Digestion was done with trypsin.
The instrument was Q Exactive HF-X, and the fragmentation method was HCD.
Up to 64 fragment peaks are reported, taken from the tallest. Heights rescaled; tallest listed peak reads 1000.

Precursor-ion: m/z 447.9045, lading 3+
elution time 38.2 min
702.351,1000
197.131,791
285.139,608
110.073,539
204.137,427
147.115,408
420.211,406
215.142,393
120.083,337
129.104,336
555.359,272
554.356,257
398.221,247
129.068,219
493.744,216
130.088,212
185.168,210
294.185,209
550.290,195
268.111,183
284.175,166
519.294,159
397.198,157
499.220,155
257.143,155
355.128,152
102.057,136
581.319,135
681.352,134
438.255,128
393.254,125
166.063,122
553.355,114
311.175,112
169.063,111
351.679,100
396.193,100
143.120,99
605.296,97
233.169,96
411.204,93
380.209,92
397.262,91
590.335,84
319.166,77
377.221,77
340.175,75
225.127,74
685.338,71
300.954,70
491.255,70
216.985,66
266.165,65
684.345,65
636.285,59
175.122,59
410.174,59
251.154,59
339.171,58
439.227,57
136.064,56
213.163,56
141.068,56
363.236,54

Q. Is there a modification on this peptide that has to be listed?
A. No, none to report.

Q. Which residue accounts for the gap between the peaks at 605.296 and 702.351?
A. The gap is 97.055, which matches proline (P), residue mass 97.053.

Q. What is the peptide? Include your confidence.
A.
* EILFHPNATDGK	confident, 99%

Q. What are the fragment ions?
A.
a(1): 102.057
imm H: 110.073
imm F: 120.083
y(1)-18: 129.104
y(1)-17: 130.088
y(1): 147.115
y(2): 204.137
a(2): 215.142
b(2)-18: 225.127
int(FH-28): 257.143
int(FH): 285.139
y(3): 319.166
y(7)(2+): 351.679
y(8)-18(2+): 411.204
y(4): 420.211
y(5): 491.255
y(9)(2+): 493.744
int(PNATD): 499.220
y(10)(2+): 550.290
y(6): 605.296
y(7)-18: 684.345
y(7): 702.351

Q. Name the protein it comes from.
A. Insulinase family protein (CKN69_12495, A0A5F0MDD5, Carnobacterium divergens), residues 113 to 124.